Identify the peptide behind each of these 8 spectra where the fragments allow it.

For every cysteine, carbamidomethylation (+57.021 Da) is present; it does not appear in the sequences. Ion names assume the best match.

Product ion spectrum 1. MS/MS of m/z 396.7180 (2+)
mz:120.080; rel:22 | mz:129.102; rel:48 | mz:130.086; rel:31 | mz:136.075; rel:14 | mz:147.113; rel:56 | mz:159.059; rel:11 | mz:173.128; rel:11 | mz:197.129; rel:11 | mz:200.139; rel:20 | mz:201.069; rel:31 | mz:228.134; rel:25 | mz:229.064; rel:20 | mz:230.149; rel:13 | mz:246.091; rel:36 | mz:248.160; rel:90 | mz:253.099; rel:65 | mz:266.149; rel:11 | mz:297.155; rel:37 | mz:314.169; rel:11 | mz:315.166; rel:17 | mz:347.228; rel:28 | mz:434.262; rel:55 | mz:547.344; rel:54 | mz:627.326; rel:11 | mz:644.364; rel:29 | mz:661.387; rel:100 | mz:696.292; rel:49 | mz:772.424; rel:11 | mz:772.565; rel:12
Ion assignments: 147.113 [y1 +K], 248.160 [y2 +T], 347.228 [y3 +V], 434.262 [y4 +S], 547.344 [y5 +L], 661.387 [y6 +N], 246.091 [b2 +MN], 129.102 [y1-H2O], 130.086 [y1-NH3], 230.149 [y2-H2O], 644.364 [y6-NH3], 229.064 [b2-NH3], 200.139 [NL-CO internal], 228.134 [NL internal], 297.155 [NLS-H2O internal], 315.166 [NLS internal]
Candidate: MNLSVTK
ID confidence: 99%

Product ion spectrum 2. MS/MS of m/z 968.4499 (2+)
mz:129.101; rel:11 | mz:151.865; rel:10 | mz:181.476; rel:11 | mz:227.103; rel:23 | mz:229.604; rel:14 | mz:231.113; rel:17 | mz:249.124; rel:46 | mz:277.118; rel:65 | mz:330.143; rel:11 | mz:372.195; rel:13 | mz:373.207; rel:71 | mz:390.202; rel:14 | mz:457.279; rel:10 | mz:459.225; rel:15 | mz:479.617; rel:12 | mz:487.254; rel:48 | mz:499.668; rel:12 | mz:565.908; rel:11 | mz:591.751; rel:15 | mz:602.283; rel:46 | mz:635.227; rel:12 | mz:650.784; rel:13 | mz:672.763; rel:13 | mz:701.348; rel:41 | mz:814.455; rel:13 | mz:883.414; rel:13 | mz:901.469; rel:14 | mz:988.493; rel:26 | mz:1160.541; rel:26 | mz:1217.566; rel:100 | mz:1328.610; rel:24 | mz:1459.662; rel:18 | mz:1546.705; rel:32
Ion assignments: 373.207 [y3 +PEK], 487.254 [y4 +N], 602.283 [y5 +D], 701.348 [y6 +V], 901.469 [y8 +SI], 988.493 [y9 +S], 1160.541 [y11 +GD], 1217.566 [y12 +G], 1459.662 [y14 +NQ], 1546.705 [y15 +S], 277.118 [b2 +EF], 390.202 [b3 +L], 129.101 [y1-H2O], 1328.610 [y13-NH3], 372.195 [b3-H2O], 459.225 [b4-H2O], 249.124 [a2], 227.103 [PE internal], 330.143 [SNQ internal]
Candidate: EFLSNQGGDSSIVDNPEK
ID confidence: 99%

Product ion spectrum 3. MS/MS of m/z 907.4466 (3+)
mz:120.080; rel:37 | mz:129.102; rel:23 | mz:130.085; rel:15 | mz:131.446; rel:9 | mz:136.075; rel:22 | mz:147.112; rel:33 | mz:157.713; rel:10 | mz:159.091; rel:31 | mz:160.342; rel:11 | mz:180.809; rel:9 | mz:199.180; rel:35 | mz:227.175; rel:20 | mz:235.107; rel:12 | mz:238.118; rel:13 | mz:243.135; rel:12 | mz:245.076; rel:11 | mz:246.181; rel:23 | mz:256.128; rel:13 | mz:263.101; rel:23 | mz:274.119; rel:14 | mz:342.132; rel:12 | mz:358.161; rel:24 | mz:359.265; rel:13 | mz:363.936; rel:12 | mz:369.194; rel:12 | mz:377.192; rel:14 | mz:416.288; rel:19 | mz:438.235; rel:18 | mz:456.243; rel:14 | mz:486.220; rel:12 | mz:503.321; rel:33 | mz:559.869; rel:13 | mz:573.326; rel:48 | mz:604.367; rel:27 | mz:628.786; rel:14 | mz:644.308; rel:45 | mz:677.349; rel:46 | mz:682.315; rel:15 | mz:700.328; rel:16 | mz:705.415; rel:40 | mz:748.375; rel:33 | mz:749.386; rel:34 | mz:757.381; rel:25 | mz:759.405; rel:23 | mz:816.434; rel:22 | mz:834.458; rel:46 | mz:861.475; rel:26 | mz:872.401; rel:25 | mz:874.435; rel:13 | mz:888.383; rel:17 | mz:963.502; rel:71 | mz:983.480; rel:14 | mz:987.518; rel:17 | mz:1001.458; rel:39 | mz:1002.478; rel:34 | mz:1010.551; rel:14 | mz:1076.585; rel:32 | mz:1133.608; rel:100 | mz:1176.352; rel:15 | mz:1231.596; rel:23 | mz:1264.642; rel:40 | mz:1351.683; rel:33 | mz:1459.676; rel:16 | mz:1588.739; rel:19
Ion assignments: 147.112 [y1 +K], 246.181 [y2 +V], 359.265 [y3 +I], 416.288 [y4 +G], 503.321 [y5 +S], 604.367 [y6 +T], 705.415 [y7 +T], 834.458 [y8 +E], 963.502 [y9 +E], 1076.585 [y10 +L], 1133.608 [y11 +G], 1264.642 [y12 +M], 1351.683 [y13 +S], 644.308 [b5], 757.381 [b6 +I], 1001.458 [b8 +DE], 129.102 [y1-H2O], 130.085 [y1-NH3], 369.194 [b3-H2O], 238.118 [PAS-H2O internal], 243.135 [LE internal], 245.076 [DE internal], 256.128 [PAS internal], 274.119 [SW internal], 342.132 [DEP internal], 358.161 [IDE internal], 456.243 [PASLS internal], 486.220 [EQID internal], 159.091 [immonium W]
Candidate: ISWEQIDEPASLSMGLEETTSGIVK
ID confidence: 99%

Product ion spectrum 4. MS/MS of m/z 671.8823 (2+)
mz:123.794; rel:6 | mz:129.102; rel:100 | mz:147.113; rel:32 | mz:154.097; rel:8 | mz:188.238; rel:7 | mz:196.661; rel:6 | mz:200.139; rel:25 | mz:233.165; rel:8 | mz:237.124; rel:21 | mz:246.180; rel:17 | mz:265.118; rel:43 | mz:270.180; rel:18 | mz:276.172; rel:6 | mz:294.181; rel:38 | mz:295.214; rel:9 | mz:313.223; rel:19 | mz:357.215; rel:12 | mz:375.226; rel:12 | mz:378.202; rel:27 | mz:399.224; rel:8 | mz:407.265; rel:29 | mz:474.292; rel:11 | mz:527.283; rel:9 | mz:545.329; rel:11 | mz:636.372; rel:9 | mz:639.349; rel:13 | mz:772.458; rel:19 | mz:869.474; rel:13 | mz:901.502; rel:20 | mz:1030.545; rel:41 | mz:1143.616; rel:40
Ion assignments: 147.113 [y1 +K], 246.180 [y2 +V], 375.226 [y3 +E], 474.292 [y4 +V], 545.329 [y5 +A], 772.458 [y8 +VGA], 901.502 [y9 +E], 1030.545 [y10 +E], 1143.616 [y11 +L], 636.372 [y12(2+) +K], 200.139 [b2 +AK], 313.223 [b3 +L], 869.474 [b9], 129.102 [y1-H2O], 357.215 [y3-H2O], 295.214 [b3-H2O], 399.224 [AVEV internal]
Candidate: AKLEEVGAAVEVK
ID confidence: 99%

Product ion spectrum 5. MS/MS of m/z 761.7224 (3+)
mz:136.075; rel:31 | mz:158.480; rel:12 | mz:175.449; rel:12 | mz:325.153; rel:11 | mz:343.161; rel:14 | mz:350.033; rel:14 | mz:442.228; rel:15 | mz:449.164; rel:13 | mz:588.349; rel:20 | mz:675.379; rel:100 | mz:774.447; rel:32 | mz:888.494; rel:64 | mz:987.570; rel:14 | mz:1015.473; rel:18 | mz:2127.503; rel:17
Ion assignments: 588.349 [y5], 675.379 [y6 +S], 774.447 [y7 +V], 888.494 [y8 +N], 987.570 [y9 +V], 343.161 [b4-H2O], 442.228 [b5-H2O], 1015.473 [b11-NH3], 136.075 [immonium Y]
Candidate: TGTTVQQGTGTYTVNVSSLNVR
ID confidence: 60%
Alternative assignments: anything else 40%

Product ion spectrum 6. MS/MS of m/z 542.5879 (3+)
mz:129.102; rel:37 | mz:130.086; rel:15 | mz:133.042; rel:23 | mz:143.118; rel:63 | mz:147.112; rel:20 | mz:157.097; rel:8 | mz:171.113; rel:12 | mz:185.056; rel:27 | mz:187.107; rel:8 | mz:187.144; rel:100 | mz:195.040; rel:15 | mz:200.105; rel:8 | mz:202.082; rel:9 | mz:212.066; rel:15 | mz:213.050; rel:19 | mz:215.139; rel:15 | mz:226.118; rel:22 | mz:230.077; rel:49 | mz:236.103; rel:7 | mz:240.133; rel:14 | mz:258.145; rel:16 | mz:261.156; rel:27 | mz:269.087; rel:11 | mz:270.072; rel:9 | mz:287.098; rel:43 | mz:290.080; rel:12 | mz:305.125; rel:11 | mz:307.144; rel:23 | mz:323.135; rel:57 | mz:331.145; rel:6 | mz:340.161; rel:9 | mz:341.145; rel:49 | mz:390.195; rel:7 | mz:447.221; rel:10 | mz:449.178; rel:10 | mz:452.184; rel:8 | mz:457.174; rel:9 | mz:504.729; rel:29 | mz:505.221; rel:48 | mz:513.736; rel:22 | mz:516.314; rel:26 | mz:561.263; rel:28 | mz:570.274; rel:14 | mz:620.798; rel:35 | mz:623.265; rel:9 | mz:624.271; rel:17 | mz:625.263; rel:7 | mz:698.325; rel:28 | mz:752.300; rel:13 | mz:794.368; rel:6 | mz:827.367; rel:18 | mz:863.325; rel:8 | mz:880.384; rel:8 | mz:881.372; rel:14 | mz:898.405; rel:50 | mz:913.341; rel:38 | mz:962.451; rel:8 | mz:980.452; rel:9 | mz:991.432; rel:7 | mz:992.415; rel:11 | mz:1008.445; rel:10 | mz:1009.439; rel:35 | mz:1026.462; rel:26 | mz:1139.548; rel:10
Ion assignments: 147.112 [y1 +K], 261.156 [y2 +N], 390.195 [y3 +E], 447.221 [y4 +G], 561.263 [y5 +N], 698.325 [y6 +H], 827.367 [y7 +E], 898.405 [y8 +A], 1026.462 [y9 +Q], 513.736 [y9(2+)], 1139.548 [y10 +I], 570.274 [y10(2+)], 620.798 [y11(2+) +T], 230.077 [b2 +DN], 287.098 [b3 +G], 129.102 [y1-H2O], 130.086 [y1-NH3], 341.145 [y6-NH3(2+)], 880.384 [y8-H2O], 881.372 [y8-NH3], 1008.445 [y9-H2O], 1009.439 [y9-NH3], 504.729 [y9-H2O(2+)], 505.221 [y9-NH3(2+)], 212.066 [b2-H2O], 213.050 [b2-NH3], 269.087 [b3-H2O], 270.072 [b3-NH3], 202.082 [a2], 157.097 [GV internal], 187.144 [TI-CO internal], 200.105 [QA internal], 215.139 [TI internal], 240.133 [GVT-H2O internal], 258.145 [GVT internal]
Candidate: DNGVTIQAEHNGENK
ID confidence: 99%

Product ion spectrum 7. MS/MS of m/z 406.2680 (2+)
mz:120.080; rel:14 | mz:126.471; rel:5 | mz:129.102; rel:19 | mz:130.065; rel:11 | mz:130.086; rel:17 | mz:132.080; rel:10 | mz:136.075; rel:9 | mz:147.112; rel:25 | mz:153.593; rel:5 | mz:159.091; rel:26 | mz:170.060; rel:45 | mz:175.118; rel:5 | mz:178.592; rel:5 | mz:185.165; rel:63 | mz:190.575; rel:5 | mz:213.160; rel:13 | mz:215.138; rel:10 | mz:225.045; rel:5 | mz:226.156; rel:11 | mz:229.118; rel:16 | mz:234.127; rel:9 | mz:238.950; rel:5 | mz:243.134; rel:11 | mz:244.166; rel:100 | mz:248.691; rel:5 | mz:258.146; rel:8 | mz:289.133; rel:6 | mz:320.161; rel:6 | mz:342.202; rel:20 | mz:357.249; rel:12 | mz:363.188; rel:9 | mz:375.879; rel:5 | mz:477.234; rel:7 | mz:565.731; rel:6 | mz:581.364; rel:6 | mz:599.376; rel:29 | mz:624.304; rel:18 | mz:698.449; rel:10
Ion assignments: 147.112 [y1 +K], 244.166 [y2 +P], 357.249 [y3 +L], 599.376 [y5 +EL], 698.449 [y6 +V], 213.160 [b2 +LV], 342.202 [b3 +E], 129.102 [y1-H2O], 130.086 [y1-NH3], 226.156 [y2-H2O], 581.364 [y5-H2O], 185.165 [a2], 215.138 [EL-CO internal], 229.118 [VE internal], 243.134 [EL internal]
Candidate: LVELLPK
ID confidence: 98%

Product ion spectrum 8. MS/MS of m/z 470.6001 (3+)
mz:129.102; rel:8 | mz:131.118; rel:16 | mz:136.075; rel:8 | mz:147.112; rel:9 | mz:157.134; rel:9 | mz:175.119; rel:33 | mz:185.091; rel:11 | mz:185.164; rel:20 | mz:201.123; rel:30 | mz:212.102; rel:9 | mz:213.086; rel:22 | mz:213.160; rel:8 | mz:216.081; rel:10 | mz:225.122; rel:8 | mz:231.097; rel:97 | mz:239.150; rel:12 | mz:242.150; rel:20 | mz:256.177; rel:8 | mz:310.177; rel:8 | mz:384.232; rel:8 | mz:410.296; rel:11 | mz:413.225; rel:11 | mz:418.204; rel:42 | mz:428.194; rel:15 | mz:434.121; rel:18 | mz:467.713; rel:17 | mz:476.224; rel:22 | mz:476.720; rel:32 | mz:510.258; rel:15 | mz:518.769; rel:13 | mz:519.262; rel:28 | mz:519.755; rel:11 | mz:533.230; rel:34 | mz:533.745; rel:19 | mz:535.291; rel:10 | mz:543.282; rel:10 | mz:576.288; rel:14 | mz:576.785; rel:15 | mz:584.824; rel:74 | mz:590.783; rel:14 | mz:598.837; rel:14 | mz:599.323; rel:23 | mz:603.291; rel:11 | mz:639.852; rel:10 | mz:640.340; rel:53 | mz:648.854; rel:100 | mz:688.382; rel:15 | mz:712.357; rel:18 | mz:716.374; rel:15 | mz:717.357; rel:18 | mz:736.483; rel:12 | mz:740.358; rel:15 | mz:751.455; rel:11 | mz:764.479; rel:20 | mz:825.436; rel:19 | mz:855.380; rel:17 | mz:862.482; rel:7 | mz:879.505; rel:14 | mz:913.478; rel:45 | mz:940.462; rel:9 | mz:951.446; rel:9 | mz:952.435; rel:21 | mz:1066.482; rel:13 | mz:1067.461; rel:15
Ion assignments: 175.119 [y1 +R], 418.204 [y3 +NE], 533.230 [y4 +D], 717.357 [y6 +AI], 913.478 [y8 +PV], 535.291 [y9(2+) +R], 584.824 [y10(2+) +V], 648.854 [y11(2+) +Q], 242.150 [b2 +IQ], 764.479 [b7], 639.852 [y11-H2O(2+)], 640.340 [y11-NH3(2+)], 225.122 [b2-NH3], 736.483 [a7], 384.232 [QVR internal]
Candidate: IQVRPVAIDNER
ID confidence: 99%

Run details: Proteins were subjected to digestion with trypsin. The peptide ions were fragmented by HCD; the mass spectrometer was Q Exactive HF.